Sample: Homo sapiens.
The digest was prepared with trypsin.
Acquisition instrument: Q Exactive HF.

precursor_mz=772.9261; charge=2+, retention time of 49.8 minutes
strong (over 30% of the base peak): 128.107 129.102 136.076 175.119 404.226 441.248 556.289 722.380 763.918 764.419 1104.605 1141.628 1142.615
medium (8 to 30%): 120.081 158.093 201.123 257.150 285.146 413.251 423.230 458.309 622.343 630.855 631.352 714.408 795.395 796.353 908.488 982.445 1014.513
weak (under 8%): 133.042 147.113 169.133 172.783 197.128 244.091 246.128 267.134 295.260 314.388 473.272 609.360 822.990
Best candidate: [Acetyl]-LERPVIYIDQTR, probability 85% / other, probability 15%
Molecular formula: C69H113N19O21
Calculated mass: 1543.8358 Da
Mass error: +1.2 ppm
Explained intensity: 70%
Bonds covered: 6 of 11
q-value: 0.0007
Taxon: Homo sapiens
Neutral mass: 1543.838 Da
Ions assigned:
| m/z | ion |
|---|---|
| 128.107 | a1 |
| 136.076 | immonium Y |
| 158.093 | y1-NH3 |
| 169.133 | int PV-CO |
| 175.119 | y1 |
| 197.128 | int PV |
| 244.091 | int DQ |
| 257.150 | a2 |
| 267.134 | b2-H2O |
| 285.146 | b2 |
| 404.226 | y3 |
| 413.251 | a3 |
| 423.230 | b3-H2O |
| 441.248 | b3 |
| 622.343 | y10-NH3++ |
| 630.855 | y10++ |
| 631.352 | y10++ isotope |
| 763.918 | parent-H2O++ |
| 764.419 | parent-NH3++ |
| 795.395 | y6 |
| 908.488 | y7 |
| 1104.605 | y9 |
| 1141.628 | b9 |